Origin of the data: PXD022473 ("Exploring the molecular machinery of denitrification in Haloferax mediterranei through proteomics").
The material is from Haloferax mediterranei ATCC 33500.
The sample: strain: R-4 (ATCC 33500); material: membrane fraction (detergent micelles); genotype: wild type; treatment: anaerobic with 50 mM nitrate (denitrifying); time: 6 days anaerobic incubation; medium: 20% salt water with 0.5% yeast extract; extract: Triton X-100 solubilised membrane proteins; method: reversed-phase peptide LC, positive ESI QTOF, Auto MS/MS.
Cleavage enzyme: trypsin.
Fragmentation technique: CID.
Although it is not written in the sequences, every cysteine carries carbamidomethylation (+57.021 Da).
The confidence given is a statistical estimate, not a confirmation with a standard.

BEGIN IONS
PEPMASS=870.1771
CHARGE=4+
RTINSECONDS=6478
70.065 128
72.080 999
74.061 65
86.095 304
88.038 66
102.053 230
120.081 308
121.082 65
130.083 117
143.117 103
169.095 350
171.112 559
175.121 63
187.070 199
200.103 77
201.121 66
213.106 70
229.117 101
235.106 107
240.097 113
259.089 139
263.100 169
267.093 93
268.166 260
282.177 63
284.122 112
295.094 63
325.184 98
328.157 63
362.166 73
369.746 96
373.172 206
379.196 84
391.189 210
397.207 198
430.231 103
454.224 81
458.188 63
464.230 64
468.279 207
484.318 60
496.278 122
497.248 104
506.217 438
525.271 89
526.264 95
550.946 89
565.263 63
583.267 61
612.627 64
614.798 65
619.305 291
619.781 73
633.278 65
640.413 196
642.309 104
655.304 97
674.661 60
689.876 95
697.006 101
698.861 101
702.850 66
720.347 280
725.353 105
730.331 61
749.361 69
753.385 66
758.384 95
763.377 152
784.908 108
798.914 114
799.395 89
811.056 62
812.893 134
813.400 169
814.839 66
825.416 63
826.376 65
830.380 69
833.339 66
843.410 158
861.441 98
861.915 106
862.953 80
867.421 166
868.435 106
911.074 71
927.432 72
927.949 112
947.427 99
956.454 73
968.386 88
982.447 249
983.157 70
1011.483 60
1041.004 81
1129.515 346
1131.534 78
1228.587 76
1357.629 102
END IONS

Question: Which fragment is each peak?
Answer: 72.080 is imm V, 171.112 is b2, 506.217 is y4, 169.095 is int PA, 1129.515 is y9, 120.081 is imm F, 86.095 is imm L/I, 619.305 is y5, 720.347 is y6, 268.166 is int PAV, 982.447 is y8, 391.189 is y3, 373.172 is int ATEA, 187.070 is int GE, 397.207 is int EPAV, 640.413 is b6, 263.100 is int FD, 813.400 is y14++ iso1, 867.421 is y7, 763.377 is b14++, 812.893 is y14++, 70.065 is imm P, 496.278 is int PAVEV, 798.914 is b15++, 284.122 is int PGE, 235.106 is int FD-CO, 143.117 is a2, 1357.629 is y11, 698.861 is b13++, 229.117 is int VE, 200.103 is int AAG, 1228.587 is y10, 88.038 is imm D, 614.798 is y10++, 74.061 is imm T, 565.263 is y9++, 825.416 is b16-H2O++, 175.121 is y1, 1011.483 is b20++, 484.318 is b5

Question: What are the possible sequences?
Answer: AVVTIRPGEWDATEAAGEPAVEVFDFTLDESR (firm, 99%)

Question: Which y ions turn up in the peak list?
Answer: y1, y3, y4, y5, y6, y7, y8, y9, y10, y11 and y14.

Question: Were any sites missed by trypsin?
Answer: No missed sites.

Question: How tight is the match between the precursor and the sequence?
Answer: Theoretical m/z 870.1757; mass error +1.6 ppm.

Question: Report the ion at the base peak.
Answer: Peak m/z 72.080 -> imm V: the immonium ion of valine.